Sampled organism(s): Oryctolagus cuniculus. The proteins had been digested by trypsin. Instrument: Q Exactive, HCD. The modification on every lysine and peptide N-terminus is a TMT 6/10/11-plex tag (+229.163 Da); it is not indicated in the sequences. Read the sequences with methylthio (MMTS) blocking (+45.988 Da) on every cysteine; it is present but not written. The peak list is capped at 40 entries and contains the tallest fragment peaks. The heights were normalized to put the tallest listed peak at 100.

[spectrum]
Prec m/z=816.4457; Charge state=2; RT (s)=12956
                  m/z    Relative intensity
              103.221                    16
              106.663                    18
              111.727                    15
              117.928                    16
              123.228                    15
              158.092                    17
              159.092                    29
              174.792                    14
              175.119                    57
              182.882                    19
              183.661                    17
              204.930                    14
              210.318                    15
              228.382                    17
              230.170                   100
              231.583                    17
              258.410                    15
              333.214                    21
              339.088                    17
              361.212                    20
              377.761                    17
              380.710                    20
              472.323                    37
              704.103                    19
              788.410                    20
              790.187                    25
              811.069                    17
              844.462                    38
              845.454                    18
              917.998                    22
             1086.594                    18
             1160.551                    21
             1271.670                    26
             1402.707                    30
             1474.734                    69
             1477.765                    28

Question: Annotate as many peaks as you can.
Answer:
y1+	175.119
y4+	472.323
y7+	844.462
y9+	1086.594
y11+	1271.670
b1+	361.212
b5+	788.410
b6+	845.454
b8+	1160.551
y1-NH3+	158.092
a1+	333.214
Imm-W	159.092
whole tag	230.170

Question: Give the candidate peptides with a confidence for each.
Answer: MGQLEGWELLAR
Probability correct: 99%

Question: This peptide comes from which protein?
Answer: NADH dehydrogenase [ubiquinone] 1 alpha subcomplex subunit 11 (NDUFA11, G1U3P6), residues 138 to 149.